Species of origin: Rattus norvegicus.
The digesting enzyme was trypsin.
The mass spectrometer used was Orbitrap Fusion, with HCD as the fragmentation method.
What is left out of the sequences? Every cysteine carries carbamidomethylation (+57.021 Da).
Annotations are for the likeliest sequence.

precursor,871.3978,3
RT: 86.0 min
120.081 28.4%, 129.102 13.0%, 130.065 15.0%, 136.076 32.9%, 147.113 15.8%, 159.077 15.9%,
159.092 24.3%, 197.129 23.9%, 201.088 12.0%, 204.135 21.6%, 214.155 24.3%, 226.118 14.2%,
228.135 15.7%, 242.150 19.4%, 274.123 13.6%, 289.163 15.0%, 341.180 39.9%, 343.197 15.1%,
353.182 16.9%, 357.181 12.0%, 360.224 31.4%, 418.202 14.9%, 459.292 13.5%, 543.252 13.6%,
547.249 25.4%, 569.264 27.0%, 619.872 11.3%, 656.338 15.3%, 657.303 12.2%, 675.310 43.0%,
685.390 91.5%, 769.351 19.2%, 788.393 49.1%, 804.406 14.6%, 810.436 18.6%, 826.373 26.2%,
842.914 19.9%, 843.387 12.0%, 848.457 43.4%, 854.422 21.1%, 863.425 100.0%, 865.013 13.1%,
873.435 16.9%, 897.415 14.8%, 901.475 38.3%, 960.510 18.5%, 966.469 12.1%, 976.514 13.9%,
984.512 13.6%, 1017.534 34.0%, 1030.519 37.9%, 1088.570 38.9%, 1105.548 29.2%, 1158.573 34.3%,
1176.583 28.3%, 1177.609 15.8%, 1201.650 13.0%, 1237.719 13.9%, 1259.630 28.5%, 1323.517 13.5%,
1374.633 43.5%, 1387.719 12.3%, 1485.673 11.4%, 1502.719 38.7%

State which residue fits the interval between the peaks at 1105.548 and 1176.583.
Subtraction gives 71.035, which matches the residue mass of alanine (A) (71.037).

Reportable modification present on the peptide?
None to report.

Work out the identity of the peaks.
147.113 = y1 +K; 204.135 = y2 +G; 360.224 = y4 +GV; 459.292 = y5 +V; 685.390 = y7 +PE; 343.197 = y7 2+; 848.457 = y8 +Y; 976.514 = y9 +Q; 1105.548 = y10 +E; 1176.583 = y11 +A; 159.077 = b2 +SA; 1323.517 = b11; 129.102 = y1-H2O; 1158.573 = y11-H2O; 242.150 = internal-GLA; 120.081 = immonium F; 136.076 = immonium Y; 159.092 = immonium W

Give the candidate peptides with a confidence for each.
SAESFCWPDWGLAEQYPEVGVGK
Chance of being right: 0.99

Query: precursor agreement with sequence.
The m/z should be 871.3969 in theory, so the error is +1.0 ppm.

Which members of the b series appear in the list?
b2 and b11.

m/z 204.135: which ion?
That's y2 at m/z 204.135, in other words the last 2 residues (GK), charge 1+.

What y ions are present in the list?
y1, y2, y4, y5, y7, y8, y9, y10 and y11.